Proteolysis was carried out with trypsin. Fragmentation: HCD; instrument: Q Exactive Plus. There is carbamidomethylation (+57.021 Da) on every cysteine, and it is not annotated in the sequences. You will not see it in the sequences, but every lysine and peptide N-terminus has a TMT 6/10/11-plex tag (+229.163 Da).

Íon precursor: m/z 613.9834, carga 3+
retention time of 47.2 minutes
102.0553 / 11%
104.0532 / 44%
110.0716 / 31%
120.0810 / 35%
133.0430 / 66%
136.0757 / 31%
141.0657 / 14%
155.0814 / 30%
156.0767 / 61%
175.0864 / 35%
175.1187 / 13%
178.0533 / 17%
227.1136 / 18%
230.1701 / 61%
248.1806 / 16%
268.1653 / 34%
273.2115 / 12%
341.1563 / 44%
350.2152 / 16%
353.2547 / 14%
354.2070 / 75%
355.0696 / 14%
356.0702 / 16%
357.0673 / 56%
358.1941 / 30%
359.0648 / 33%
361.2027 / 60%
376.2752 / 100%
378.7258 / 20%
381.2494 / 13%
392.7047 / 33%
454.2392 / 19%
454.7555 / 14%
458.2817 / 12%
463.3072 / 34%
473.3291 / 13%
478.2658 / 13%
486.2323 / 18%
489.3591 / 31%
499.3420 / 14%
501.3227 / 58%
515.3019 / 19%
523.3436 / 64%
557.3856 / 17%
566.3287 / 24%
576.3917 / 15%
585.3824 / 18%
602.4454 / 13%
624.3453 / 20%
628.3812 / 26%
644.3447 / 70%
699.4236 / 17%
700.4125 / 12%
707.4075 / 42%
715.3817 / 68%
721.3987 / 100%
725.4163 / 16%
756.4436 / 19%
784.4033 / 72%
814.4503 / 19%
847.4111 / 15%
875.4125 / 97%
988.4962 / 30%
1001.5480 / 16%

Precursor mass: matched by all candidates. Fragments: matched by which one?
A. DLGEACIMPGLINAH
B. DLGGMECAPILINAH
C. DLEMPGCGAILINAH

A, DLGEACIMPGLINAH. Count of matched b and y ions: 13 for A, 6 for B and 5 for C.

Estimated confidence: 99%
Fragment ions:
156.08 → y1
227.11 → y2
341.16 → y3
454.24 → y4
624.35 → y6
721.40 → y7
361.20 → y7++
458.28 → b2
515.30 → b3
644.34 → b4
715.38 → b5
875.41 → b6
988.50 → b7
268.17 → int. PGL
381.25 → int. PGLI
566.33 → int. PGLINA
102.06 → imm E
104.05 → imm M
110.07 → imm H
133.04 → imm C(cam)
230.17 → whole tag